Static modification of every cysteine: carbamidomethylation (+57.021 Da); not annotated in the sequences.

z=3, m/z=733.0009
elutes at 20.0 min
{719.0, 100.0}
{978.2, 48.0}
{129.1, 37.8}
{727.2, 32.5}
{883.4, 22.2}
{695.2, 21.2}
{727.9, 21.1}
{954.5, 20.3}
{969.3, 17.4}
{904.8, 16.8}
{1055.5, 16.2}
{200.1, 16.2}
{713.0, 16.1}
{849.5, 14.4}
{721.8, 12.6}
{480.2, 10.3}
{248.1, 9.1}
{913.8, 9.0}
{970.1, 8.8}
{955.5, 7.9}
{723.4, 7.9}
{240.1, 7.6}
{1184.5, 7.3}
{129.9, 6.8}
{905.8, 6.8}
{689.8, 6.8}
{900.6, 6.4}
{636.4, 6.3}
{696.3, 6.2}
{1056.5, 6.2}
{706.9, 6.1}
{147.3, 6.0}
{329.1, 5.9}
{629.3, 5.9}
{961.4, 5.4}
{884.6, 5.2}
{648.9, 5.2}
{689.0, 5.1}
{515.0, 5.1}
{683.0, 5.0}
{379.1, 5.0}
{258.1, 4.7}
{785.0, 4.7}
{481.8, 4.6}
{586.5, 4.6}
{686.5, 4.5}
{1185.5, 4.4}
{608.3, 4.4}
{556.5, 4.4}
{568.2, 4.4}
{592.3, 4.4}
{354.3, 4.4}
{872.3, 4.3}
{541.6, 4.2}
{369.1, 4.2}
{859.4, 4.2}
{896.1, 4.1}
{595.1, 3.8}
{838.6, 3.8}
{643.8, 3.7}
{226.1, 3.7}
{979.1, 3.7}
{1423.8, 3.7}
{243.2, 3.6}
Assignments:
129.1 → y1-18
147.3 → y1
226.1 → b2-17
243.2 → b2
248.1 → y2
354.3 → b3-18
480.2 → y4
629.3 → b5
695.2 → y18(3+)
723.4 → y6
727.2 → precursor-18(3+)
785.0 → y14(2+)
849.5 → y15(2+)
859.4 → b15(2+)
883.4 → y7
884.6 → y7+i
904.8 → y16-18(2+) or y16-17(2+)
913.8 → y16(2+)
954.5 → y8
955.5 → y8+i
969.3 → y17-18(2+) or y17-17(2+)
978.2 → y17(2+)
1055.5 → y9
1056.5 → y9+i
1184.5 → y10
1185.5 → y10+i
First choice: [+43.0058]-AKEQEKAGQETACQDTMTK
How sure: more likely than not, 75%

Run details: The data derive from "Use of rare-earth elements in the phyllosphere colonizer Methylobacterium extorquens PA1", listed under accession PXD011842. The origin of the sample is Methylorubrum extorquens PA1. Protease for the digest: trypsin. Acquisition: HCD on Orbitrap Fusion. Fragment masses are of low resolution, good to about 0.5 m/z.